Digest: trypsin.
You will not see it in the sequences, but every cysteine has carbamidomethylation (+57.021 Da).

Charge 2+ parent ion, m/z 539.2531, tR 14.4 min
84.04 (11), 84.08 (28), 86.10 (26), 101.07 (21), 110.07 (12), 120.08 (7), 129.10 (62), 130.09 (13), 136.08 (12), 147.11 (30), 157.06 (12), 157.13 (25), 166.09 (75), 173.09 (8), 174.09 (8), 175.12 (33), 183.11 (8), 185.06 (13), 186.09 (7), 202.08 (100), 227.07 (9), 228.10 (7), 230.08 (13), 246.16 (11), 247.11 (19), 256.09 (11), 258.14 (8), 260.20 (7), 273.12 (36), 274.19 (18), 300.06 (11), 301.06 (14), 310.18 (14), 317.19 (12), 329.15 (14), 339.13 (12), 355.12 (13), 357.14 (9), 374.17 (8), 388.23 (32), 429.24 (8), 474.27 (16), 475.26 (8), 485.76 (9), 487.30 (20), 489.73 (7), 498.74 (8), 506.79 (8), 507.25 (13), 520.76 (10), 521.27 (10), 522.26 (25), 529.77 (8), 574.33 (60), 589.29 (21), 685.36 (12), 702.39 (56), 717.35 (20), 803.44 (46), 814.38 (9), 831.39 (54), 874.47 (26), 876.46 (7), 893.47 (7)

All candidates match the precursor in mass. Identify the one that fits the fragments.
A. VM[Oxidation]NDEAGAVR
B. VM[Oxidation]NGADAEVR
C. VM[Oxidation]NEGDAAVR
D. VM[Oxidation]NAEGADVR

Selected: B, VM[Oxidation]NGADAEVR. b and y ion matches: 5 for A, 7 for B, 5 for C and 5 for D.

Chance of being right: 99%
Identified fragments:
ion	m/z
imm(E-H2O)	84.04
y1	175.12
b2-CH4SO	183.11
b2	247.11
y2	274.19
y4	474.27
y5	589.29
y7	717.35
y8	831.39
Further peaks fit a co-eluting peptide: SNATQSVAAAR, 2+, precursor 538.28. Ions: b2 202.08, y2 246.16, b3 273.12, y3 317.19, b4 374.17, y4 388.23, y5 487.30, y6 574.33, y7 702.39, y8 803.44, y9 874.47